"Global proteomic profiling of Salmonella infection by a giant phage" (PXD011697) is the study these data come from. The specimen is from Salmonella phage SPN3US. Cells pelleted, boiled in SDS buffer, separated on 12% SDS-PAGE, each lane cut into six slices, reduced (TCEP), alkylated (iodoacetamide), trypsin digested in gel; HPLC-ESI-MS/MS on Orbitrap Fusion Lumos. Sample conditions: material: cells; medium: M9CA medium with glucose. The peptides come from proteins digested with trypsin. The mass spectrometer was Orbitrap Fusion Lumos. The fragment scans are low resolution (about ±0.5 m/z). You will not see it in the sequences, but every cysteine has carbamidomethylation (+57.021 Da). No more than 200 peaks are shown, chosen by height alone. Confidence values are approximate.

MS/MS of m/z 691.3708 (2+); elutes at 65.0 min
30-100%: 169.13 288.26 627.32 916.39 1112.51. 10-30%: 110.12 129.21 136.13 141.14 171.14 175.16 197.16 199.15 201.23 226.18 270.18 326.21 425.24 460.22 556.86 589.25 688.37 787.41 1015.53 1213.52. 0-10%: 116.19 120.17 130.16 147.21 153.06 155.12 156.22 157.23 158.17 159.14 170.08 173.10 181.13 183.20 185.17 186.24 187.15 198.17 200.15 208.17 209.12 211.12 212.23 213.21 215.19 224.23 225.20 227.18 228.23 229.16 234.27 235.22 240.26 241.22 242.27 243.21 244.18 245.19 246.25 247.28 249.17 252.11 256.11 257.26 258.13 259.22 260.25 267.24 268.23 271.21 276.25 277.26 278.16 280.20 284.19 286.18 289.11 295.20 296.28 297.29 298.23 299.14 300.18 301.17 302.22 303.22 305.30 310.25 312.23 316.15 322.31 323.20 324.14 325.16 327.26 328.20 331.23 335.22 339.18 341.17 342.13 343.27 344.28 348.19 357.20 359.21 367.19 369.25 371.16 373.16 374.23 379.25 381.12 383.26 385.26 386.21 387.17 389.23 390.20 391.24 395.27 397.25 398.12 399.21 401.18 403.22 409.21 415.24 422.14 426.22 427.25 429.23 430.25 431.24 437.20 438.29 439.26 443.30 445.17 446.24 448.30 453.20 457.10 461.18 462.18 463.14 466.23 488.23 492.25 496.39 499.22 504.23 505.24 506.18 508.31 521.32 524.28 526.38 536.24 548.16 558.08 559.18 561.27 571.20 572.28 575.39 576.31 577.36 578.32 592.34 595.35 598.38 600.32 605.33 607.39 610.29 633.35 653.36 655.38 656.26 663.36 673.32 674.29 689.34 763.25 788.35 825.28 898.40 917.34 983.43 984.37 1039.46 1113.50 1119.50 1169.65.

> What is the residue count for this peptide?
13 residues in total.

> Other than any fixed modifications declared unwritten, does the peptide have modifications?
No modifications to list.

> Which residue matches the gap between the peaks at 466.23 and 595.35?
Observed difference: 129.12. Matching residue: glutamate (E). Residue mass: 129.04.

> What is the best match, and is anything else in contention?
1. APTPVEVVEGDIR: near certain, 99%

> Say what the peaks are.
141.14 [a2+], 169.13 [b2+], 175.16 [y1+], 252.11 [b3-H2O+], 270.18 [b3+], 288.26 [y2+], 339.18 [a4+], 367.19 [b4+], 403.22 [y3+], 438.29 [a5+], 460.22 [y4+], 461.18 [y4+ M+1], 466.23 [b5+], 556.86 [y10++], 589.25 [y5+], 595.35 [b6+], 688.37 [y6+], 689.34 [y6+ M+1], 787.41 [y7+], 788.35 [y7+ M+1], 916.39 [y8+], 917.34 [y8+ M+1], 1015.53 [y9+], 1112.51 [y10+], 1113.50 [y10+ M+1], 1213.52 [y11+]

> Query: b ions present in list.
b2, b3, b4, b5 and b6.

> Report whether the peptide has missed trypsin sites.
No.

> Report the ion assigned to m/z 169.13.
It is b2+ at m/z 169.13: the first 2 residues (AP), charge 1+.